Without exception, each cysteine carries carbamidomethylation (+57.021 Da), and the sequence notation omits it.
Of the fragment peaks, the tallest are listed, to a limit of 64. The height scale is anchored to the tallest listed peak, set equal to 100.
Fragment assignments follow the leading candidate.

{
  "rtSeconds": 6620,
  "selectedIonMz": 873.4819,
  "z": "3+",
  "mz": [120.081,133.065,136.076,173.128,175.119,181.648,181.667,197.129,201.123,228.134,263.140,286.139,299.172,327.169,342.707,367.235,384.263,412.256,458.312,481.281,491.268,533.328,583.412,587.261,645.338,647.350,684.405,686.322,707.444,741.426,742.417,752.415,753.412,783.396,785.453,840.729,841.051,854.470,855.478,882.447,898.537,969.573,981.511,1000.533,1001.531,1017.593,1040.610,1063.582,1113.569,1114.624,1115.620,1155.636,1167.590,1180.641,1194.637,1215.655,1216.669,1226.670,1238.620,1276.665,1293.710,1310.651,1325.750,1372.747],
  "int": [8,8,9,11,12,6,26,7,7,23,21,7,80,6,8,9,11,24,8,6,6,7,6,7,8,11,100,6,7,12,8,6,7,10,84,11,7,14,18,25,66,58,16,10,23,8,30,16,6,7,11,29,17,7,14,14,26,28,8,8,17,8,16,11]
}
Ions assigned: 175.12 [y1+], 197.13 [internal PV], 228.13 [b2+], 286.14 [internal VAD], 299.17 [b3+], 342.71 [y6++], 384.26 [a4+], 412.26 [b4+], 458.31 [y4+], 481.28 [internal PVVNA], 684.41 [y6+], 707.44 [b7+], 785.45 [y7+], 898.54 [y8+], 969.57 [y9+], 1040.61 [y10+], 1063.58 [b12+], 1155.64 [y11+], 1194.64 [b13+], 1226.67 [y12+], 1276.67 [b14-NH3+], 1293.71 [b14+], 1325.75 [y13+]
Putative peptide: LNALPVVNAGGGMVVADAALTPELVAR
Estimated probability: 99%
Theoretical neutral mass: 2617.4262 Da
Precursor error: -0.9 ppm
Matched intensity: 59%
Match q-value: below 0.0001
Neutral mass: 2617.424 Da
Order not shown by the fragments: L1-N2, P5-V7, N8-G12, P22-E23, L24-A26

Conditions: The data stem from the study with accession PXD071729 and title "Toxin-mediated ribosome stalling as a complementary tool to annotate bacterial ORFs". Sampled organism(s): Mycobacterium tuberculosis H37Rv. The protein sample was treated with trypsin for digestion. These spectra were measured on Orbitrap Eclipse.